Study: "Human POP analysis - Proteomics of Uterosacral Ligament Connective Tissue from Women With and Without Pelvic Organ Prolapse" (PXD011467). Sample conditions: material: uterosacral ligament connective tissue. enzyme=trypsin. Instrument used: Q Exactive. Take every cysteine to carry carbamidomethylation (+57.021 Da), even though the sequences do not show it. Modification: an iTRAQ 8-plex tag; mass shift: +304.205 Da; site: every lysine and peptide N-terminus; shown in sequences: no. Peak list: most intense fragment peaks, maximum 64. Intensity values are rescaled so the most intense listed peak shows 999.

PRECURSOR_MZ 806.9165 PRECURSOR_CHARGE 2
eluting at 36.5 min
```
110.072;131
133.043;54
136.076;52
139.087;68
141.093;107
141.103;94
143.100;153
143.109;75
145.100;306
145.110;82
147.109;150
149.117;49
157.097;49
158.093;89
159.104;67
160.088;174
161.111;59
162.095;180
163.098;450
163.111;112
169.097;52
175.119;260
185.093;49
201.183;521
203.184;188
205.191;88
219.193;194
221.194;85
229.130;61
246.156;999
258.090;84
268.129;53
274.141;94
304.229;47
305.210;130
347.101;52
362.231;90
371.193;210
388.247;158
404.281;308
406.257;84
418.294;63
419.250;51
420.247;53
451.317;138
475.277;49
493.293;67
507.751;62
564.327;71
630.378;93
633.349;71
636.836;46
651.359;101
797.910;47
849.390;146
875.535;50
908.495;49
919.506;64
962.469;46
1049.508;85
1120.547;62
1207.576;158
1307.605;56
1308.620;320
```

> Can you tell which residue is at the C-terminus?
Arginine, R.

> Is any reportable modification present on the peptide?
None.

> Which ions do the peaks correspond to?
175.119 is y_1, 246.156 is y_2, 849.390 is y_8, 962.469 is y_9, 1049.508 is y_10, 1120.547 is y_11, 1207.576 is y_12, 406.257 is b_1, 493.293 is b_2, 564.327 is b_3, 651.359 is b_4, 908.495 is b_7, 158.093 is y_1-NH3, 229.130 is y_2-NH3, 475.277 is b_2-H2O, 633.349 is b_4-H2O, 797.910 is precursor-H2O^2+, 347.101 is internal CAD, 133.043 is immonium C(cam), 305.210 is intact tag

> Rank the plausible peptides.
  TSASIGSLCADAR (0.99)

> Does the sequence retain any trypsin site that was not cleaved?
No missed sites.

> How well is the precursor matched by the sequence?
Error in ppm: -0.5 (calculated m/z 806.9169).

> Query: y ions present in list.
y1, y2, y8, y9, y10, y11 and y12.